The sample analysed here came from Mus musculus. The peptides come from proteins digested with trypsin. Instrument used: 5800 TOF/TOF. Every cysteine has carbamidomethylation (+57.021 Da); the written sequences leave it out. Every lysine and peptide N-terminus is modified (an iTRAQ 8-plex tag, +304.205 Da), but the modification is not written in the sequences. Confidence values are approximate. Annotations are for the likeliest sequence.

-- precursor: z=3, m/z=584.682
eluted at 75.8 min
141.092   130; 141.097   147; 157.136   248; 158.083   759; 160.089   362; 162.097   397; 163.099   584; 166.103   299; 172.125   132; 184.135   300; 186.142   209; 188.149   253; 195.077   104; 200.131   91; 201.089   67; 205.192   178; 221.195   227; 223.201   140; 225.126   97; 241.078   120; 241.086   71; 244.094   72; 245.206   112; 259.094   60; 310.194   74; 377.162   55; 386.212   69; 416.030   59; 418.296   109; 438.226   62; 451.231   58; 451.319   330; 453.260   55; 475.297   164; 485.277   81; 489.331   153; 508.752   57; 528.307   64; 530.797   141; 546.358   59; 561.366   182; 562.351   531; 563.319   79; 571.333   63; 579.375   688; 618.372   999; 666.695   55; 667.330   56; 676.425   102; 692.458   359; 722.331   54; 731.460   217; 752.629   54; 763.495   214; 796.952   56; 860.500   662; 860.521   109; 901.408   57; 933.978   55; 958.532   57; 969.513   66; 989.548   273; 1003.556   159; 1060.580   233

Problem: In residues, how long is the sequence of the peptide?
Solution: 10 residues in total.

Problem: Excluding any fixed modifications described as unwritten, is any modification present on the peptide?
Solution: The answer is no.

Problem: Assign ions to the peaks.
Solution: 451.319 is y1 +K, 579.375 is y2 +Q, 692.458 is y3 +L, 763.495 is y4 +A, 418.296 is b1 +L, 489.331 is b2 +A, 618.372 is b3 +E, 731.460 is b4 +L, 860.500 is b5 +E, 989.548 is b6 +E, 1060.580 is b7 +A, 561.366 is y2-H2O, 562.351 is y2-NH3, 259.094 is int EE

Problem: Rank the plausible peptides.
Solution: LAELEEALQK
Est. probability: 99%

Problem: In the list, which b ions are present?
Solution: b1, b2, b3, b4, b5, b6 and b7.

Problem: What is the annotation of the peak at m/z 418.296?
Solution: mz=418.296; ion=b1; description=the first residue (L), charge 1+